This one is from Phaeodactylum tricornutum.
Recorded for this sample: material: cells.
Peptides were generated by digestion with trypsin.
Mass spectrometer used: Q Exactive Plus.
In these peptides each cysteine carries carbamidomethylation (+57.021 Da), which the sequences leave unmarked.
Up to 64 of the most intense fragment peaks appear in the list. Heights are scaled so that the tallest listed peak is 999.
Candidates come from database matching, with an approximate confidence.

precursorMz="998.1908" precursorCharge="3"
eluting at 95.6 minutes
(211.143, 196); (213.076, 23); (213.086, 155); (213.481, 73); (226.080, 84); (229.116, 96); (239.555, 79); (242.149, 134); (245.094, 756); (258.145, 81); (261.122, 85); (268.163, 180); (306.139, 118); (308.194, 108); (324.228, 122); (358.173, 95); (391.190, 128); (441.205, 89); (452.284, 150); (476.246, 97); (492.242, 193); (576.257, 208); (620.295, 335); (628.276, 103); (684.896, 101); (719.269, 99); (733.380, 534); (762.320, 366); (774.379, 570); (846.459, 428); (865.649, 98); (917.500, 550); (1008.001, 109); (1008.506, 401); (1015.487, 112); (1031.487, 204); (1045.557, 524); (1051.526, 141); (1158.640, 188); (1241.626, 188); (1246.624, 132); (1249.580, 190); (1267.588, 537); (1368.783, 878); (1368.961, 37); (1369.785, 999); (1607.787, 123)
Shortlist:
1. SPEPEPTSLLSEPM(+15.99)LPLLQALLQTSER	0.90
Calculated monoisotopic mass: 2991.5475 Da
Mass error: +1.0 ppm
Intensity explained: 63%
Bond coverage: 11 of 26
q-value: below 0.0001
Species: Phaeodactylum tricornutum
Neutral mass: 2991.551 Da
Annotation: y3 391.190, y4 492.242, y5 620.295, y6 733.380, y7 846.459, y8 917.500, y9 1045.557, y10 1158.640, y12 1368.783, y12^2 684.896, b10 1051.526, b12 1267.588, b12-18 1249.580, internal LP 211.143, internal LQ 242.149, internal PM(+15.99) 245.094, internal LPL 324.228, internal PLLQ 452.284, y12 13C 1369.785